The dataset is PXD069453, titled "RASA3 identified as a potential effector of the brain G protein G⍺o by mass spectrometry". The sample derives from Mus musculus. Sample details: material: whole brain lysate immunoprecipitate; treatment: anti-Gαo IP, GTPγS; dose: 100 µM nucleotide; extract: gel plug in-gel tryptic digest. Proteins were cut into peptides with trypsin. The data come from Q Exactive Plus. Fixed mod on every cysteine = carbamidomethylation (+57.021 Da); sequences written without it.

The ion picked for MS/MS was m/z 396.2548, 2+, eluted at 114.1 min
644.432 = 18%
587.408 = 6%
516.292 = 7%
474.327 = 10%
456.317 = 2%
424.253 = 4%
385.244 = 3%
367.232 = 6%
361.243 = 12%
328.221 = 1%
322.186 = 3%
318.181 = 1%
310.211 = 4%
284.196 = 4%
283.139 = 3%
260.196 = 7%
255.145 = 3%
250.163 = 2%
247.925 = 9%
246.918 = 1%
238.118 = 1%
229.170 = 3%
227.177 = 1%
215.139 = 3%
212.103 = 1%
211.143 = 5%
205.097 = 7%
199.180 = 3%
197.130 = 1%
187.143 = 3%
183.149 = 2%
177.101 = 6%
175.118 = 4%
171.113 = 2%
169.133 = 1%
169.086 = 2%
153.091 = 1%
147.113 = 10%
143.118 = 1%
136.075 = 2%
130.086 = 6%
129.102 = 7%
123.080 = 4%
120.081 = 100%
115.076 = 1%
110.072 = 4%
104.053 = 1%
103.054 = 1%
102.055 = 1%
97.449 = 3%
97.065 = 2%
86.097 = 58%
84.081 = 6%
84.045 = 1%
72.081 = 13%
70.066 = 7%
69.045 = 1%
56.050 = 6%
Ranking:
* FGILTLK, 99%
Calculated mass: 790.4953 Da; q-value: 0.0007; Organism: Mus musculus; Stretches of unproven order: none
Matched peaks:
y(1): 147.113
y(2): 260.196
y(3): 361.243
y(4): 474.327
y(5): 587.408
y(6): 644.432
b(2): 205.097
b(3): 318.181
y(1)-H2O: 129.102
y(1)-NH3: 130.086
y(4)-H2O: 456.317
a(2): 177.101
int. GI-CO: 143.118
int. GI: 171.113
int. LT-CO: 187.143
int. LT-H2O: 197.130
int. IL-CO: 199.180
int. LT: 215.139
int. IL: 227.177
int. GIL: 284.196
int. ILT-H2O: 310.211
int. ILT: 328.221
int. GILT: 385.244
imm. K-NH3: 84.081
imm. L/I: 86.097
imm. F: 120.081